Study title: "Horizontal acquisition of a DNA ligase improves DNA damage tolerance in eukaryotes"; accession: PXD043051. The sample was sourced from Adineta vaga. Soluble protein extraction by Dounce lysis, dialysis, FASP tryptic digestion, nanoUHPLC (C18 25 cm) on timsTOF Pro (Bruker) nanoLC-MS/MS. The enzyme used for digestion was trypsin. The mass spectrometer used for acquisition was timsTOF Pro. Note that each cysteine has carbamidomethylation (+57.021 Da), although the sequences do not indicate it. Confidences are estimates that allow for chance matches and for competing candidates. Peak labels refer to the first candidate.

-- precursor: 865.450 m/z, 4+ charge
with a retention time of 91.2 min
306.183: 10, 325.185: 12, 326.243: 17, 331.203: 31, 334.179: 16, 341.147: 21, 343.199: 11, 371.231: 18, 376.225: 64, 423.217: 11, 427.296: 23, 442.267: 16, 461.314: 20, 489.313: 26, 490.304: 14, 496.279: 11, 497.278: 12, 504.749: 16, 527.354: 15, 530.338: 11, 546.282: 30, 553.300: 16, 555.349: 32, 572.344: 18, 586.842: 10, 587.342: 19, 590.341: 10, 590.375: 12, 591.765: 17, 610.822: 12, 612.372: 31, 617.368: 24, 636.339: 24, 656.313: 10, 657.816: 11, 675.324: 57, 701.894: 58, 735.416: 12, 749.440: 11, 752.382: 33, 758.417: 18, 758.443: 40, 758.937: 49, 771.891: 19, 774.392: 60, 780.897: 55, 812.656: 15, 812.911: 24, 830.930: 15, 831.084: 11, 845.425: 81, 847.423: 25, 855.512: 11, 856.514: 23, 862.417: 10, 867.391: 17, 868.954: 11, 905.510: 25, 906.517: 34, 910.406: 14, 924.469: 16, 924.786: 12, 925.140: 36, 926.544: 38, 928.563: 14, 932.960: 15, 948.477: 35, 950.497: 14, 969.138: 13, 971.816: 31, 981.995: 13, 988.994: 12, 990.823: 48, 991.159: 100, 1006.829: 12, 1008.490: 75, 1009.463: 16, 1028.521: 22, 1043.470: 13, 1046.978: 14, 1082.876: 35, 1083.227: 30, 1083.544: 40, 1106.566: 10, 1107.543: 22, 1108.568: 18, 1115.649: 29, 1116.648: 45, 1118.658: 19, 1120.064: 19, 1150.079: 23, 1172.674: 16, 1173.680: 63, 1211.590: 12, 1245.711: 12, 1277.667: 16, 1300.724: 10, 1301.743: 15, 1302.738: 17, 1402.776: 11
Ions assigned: {"y29^3+ isotope": 991.159, "y7": 845.425, "y8": 1008.490, "b3": 376.225, "y6": 774.392, "y5": 675.324, "y14^2+": 780.897, "y29^3+": 990.823, "y31^3+": 1082.876, "y13^2+": 752.382, "y28^3+": 971.816, "y4": 546.282, "b4": 489.313, "b6": 617.368, "y30^3+": 1028.521, "y9": 1107.543, "int. GPEG": 341.147, "a4": 461.314, "y14-18^2+": 771.891, "b23^2+": 1120.064, "int. YLG": 334.179, "y8^2+": 504.749, "y26^3+": 924.469, "y11": 1277.667, "y10^2+": 610.822, "y7^2+": 423.217, "int. PEGLV": 496.279}
Hits:
1) VLYLGAASGTTVSHVS(fo)DIVGPEGLVYAVEFSHR (25%)
2) VLYLGAANGTTVSHVSDIVGPEGLVYAVEFSHR selected as M+1 (15%)
3) VLYLGAASGTTVS(fo)HVSDIVGPEGLVYAVEFSHR (10%)
4) VLYLGAAS(fo)GTTVSHVSDIVGPEGLVYAVEFSHR (10%)